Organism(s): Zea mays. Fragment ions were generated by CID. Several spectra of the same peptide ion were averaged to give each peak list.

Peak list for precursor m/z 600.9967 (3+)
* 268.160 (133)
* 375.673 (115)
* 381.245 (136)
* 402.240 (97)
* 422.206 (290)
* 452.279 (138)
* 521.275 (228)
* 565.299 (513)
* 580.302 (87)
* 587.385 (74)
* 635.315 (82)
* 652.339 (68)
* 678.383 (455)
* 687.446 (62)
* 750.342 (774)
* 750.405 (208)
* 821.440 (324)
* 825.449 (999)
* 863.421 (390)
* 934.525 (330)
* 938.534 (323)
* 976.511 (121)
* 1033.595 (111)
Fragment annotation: b8++ (375.673); y4 (402.240); b5 (422.206); b6 (521.275); y5 (565.299); b7 (635.315); y6 (678.383); b8 (750.342); y7 (825.449); b9 (863.421); y8 (938.534); b10 (976.511)
Proposed sequence: HAAAAVNDLIFIYGGLR (very strong)
Formula: C83H129N23O22
Intensity explained: 72%
Backbone bonds with an ion: 9 of 16